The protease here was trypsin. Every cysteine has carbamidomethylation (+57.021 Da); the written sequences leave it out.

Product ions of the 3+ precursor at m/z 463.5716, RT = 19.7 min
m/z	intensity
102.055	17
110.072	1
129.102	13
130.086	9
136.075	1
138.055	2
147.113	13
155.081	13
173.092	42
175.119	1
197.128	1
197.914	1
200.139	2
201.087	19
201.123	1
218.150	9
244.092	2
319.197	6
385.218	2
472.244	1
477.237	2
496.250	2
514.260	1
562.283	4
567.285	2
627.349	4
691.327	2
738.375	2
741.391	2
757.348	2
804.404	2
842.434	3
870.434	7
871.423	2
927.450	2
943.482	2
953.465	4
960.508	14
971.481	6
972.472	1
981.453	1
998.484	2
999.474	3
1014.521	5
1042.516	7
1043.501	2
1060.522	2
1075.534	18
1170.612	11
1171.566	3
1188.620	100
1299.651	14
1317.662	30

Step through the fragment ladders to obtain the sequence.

The neutral mass is 1387.693 Da for the 3+ precursor at m/z 463.5716.

We read the y series from the C-terminus, starting from water plus a proton (19.018):
y1 147.113: +128.095 = K
y2 218.150: +71.037 = A
y3 319.197: +101.047 = T
y5 562.283: +243.086 = a gap, perhaps D + Q, or E + N, or G + W
y6 691.327: +129.044 = E
y7 804.404: +113.077 = L/I
y8 960.508: +156.104 = R
y9 1075.534: +115.026 = D
y10 1188.620: +113.086 = L/I
y11 1317.662: +129.042 = E
Remaining mass between the last y ion and MH+: 71.04 = A

b ions in order from the N-terminus, measured from a proton (1.007):
b2 201.087: +200.080 = a gap, perhaps A + E
b? 1171.566: +970.479 = a gap (residues unknown)
Last b ion to MH+ minus water: 199.12 = a gap, perhaps A + K

The steps fix AELDRLE(243.086 Da)TAK, where a mass stands for residues that they leave open. Leu and Ile weigh the same, so both are written L.

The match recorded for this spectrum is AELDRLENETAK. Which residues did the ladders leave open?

NE weighs 243.086, for the gap of 243.086.
Calculated mass 1387.694 Da; observed 1387.693 Da.

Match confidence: 0.99
Peak annotations:
102.055,imm E
129.102,y1-H2O
130.086,y1-NH3
147.113,y1
173.092,a2
200.139,y2-H2O
201.087,b2
201.123,y2-NH3
218.150,y2
244.092,internal-EN
319.197,y3
385.218,internal-LDR
472.244,y8-NH3^2
514.260,internal-ELDR
562.283,y5
567.285,b5-H2O
691.327,y6
804.404,y7
943.482,y8-NH3
960.508,y8
1075.534,y9
1170.612,y10-H2O
1171.566,b10
1188.620,y10
1299.651,y11-H2O
1317.662,y11